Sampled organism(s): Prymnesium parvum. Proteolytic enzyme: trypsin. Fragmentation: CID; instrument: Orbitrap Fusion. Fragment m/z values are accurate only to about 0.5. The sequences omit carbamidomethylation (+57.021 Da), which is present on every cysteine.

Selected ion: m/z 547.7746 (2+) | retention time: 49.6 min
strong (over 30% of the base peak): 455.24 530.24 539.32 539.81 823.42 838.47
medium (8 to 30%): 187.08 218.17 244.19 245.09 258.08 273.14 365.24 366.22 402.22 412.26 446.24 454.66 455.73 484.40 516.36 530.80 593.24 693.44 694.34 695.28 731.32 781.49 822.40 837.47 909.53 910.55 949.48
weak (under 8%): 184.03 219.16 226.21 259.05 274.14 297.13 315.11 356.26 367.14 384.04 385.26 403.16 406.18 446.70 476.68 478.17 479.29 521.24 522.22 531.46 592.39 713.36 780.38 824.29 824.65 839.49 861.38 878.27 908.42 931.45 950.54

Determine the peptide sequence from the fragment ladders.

The precursor appears at m/z 547.7746 with charge 2+; its neutral mass is 1093.535 Da.

y ladder, starting at 19.018 for water plus a proton, read from the C-terminus:
y2 218.17: +199.15 = a gap, perhaps A + K/Q
y3 365.24: +147.07 = F
y4 478.17: +112.93 = L/I
y5 592.39: +114.22 = N
y6 693.44: +101.05 = T
y7 780.38: +86.94 = S
y8 837.47: +57.09 = G
y9 908.42: +70.95 = A
End of the y ladder to MH+: 186.12 = a gap, perhaps W, or A + D, or E + G, or S + V

Series: b; read from: N-terminus; start: a proton (1.007):
b(n) 187.08: +186.07 = a gap, perhaps W, or A + D, or E + G, or S + V
b(n) 258.08: +71.00 = A
b(n) 315.11: +57.03 = G
b(n) 402.22: +87.11 = S

These steps get as far as [gap 186.07]AGSTNLF[gap 199.15], leaving the gaps open. Mass does not tell L from I, so L stands for either.

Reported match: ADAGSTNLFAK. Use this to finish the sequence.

186.07 Da is AD, whose residues add up to 186.064.
199.15 Da is AK, whose residues add up to 199.132.
Calculated mass 1093.540 Da; observed 1093.535 Da.

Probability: 99%
Explained peaks: 187.08 -> b(2)+; 218.17 -> y(2)+; 258.08 -> b(3)+; 297.13 -> b(4)-H2O+; 315.11 -> b(4)+; 365.24 -> y(3)+; 402.22 -> b(5)+; 455.24 -> y(9)++; 478.17 -> y(4)+; 592.39 -> y(5)+; 693.44 -> y(6)+; 713.36 -> b(8)-NH3+; 780.38 -> y(7)+; 837.47 -> y(8)+; 908.42 -> y(9)+; 931.45 -> b(10)-NH3+